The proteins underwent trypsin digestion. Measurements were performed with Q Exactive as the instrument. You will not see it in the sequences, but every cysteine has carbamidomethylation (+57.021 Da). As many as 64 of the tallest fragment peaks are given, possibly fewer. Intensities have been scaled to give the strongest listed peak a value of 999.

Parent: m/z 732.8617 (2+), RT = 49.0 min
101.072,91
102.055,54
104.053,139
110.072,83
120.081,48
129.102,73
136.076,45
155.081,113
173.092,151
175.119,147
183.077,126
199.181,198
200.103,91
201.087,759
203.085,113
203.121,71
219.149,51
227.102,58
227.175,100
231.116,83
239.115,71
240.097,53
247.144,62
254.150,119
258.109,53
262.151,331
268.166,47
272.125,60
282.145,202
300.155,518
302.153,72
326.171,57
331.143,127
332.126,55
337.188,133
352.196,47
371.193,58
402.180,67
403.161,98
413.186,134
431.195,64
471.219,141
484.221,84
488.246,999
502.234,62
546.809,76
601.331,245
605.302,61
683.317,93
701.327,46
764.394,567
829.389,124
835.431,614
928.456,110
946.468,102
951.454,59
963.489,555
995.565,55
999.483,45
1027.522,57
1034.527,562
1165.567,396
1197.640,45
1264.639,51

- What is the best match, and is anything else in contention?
  EAVMAQAYIPESR
Confidence in the match: almost certain

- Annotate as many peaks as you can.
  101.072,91 imm. Q
102.055,54 a1
104.053,139 imm. M
110.072,83 unknown
120.081,48 unknown
129.102,73 unknown
136.076,45 imm. Y
155.081,113 unknown
173.092,151 a2
175.119,147 y1
183.077,126 b2-18
199.181,198 unknown
200.103,91 internal AQ
201.087,759 b2
203.085,113 internal MA
203.121,71 internal VM-28
219.149,51 unknown
227.102,58 internal PE
227.175,100 unknown
231.116,83 internal VM
239.115,71 unknown
240.097,53 unknown
247.144,62 unknown
254.150,119 unknown
258.109,53 unknown
262.151,331 y2
268.166,47 unknown
272.125,60 unknown
282.145,202 b3-18
300.155,518 b3
302.153,72 internal AVM
326.171,57 unknown
331.143,127 internal MAQ
332.126,55 unknown
337.188,133 unknown
352.196,47 unknown
371.193,58 unknown
402.180,67 internal MAQA
403.161,98 unknown
413.186,134 b4-18
431.195,64 b4
471.219,141 y4-17
484.221,84 b5-18
488.246,999 y4
502.234,62 b5
546.809,76 unknown
601.331,245 y5
605.302,61 unknown
683.317,93 b7-18
701.327,46 b7
764.394,567 y6
829.389,124 unknown
835.431,614 y7
928.456,110 unknown
946.468,102 y8-17
951.454,59 unknown
963.489,555 y8
995.565,55 unknown
999.483,45 unknown
1027.522,57 unknown
1034.527,562 y9
1165.567,396 y10
1197.640,45 unknown
1264.639,51 y11

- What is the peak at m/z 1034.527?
  The peak at m/z 1034.527 comes from y9, that is, the last 9 residues (AQAYIPESR), charge 1+.

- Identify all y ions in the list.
  y1, y2, y4, y5, y6, y7, y8, y9, y10 and y11.